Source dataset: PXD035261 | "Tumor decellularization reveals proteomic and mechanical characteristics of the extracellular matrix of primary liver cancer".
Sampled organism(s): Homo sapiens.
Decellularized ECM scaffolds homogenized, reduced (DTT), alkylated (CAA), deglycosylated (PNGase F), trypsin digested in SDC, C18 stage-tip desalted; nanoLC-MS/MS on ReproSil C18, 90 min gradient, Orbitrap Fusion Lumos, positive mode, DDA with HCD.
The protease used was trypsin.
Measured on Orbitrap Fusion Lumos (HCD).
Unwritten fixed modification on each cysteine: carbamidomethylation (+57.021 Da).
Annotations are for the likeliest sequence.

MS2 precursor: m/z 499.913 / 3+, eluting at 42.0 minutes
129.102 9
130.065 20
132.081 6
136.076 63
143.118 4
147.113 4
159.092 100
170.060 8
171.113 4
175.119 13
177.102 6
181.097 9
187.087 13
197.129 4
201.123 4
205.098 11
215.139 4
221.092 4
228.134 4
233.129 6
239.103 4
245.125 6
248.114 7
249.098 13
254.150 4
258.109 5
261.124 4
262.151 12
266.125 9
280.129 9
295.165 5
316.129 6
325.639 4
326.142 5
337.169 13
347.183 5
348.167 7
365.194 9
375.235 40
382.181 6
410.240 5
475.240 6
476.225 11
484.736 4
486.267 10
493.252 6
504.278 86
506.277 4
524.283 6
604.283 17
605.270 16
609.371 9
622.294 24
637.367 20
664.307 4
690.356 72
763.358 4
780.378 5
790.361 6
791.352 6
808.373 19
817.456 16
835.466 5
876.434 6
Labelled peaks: {"y1+": 175.119, "y2+": 262.151, "y3+": 375.235, "y4+": 504.278, "y5+": 690.356, "y6+": 876.434, "b2+": 266.125, "b3+": 365.194, "b4+": 493.252, "b5+": 622.294, "b6+": 808.373, "y2-NH3+": 245.125, "y4-H2O+": 486.267, "y5-NH3++": 337.169, "b2-H2O+": 248.114, "b2-NH3+": 249.098, "b3-H2O+": 347.183, "b3-NH3+": 348.167, "b4-H2O+": 475.240, "b4-NH3+": 476.225, "b5-H2O+": 604.283, "b5-NH3+": 605.270, "b6-H2O+": 790.361, "b6-NH3+": 791.352, "a6+": 780.378, "internal-LS": 201.123, "internal-VQ": 228.134, "internal-QE": 258.109, "internal-EW": 316.129, "imm. W": 159.092}
Matches:
- QHVQEWWELSR (prob. 0.99)
Elemental formula: C68H96N20O19; Explained intensity: 65%; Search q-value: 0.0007; Precursor neutral mass: 1496.717 Da; Residues whose order the peaks leave open: Q1-H2